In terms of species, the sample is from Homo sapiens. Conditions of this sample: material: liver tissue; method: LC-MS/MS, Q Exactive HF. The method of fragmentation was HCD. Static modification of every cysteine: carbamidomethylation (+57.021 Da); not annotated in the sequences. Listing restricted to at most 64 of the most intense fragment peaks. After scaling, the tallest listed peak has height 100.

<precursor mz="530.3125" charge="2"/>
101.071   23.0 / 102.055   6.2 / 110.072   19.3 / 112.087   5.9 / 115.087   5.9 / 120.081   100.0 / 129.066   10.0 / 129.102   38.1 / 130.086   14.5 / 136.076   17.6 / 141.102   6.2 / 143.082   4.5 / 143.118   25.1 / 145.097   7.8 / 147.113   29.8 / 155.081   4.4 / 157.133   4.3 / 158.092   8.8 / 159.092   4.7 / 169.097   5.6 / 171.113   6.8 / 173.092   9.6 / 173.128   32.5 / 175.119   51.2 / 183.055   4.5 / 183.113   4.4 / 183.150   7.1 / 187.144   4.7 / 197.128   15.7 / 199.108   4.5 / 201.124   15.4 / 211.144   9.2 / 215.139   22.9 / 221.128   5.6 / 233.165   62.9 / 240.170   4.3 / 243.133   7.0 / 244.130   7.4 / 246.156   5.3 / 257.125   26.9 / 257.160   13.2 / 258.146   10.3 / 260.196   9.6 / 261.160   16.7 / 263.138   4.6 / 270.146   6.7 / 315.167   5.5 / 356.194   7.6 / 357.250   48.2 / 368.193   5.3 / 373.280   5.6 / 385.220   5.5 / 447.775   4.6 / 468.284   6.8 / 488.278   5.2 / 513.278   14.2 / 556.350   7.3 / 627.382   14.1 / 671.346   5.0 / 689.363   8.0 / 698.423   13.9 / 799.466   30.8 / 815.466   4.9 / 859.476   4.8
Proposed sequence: FLTAAAQPLK
Estimated confidence: 0.99
Lower-ranked matches: nothing close
PTMs: none
Theoretical neutral mass: 1058.6124 Da
Mass error: -1.9 ppm
Share of listed intensity explained: 48%
Bond coverage: 7 of 9
Precursor neutral mass: 1058.610 Da
Residues whose order the peaks leave open: F1-L2, A6-Q7
Interpreted peaks:
101.07  immonium Q
120.08  immonium F
129.10  y1-H2O
130.09  y1-NH3
147.11  y1
233.17  a2
244.13  int(TAA)
260.20  y2
261.16  b2
315.17  int(TAAA)
357.25  y3
368.19  int(AAQP)
447.78  y9-H2O++
468.28  y4-NH3
556.35  y5
627.38  y6
698.42  y7
799.47  y8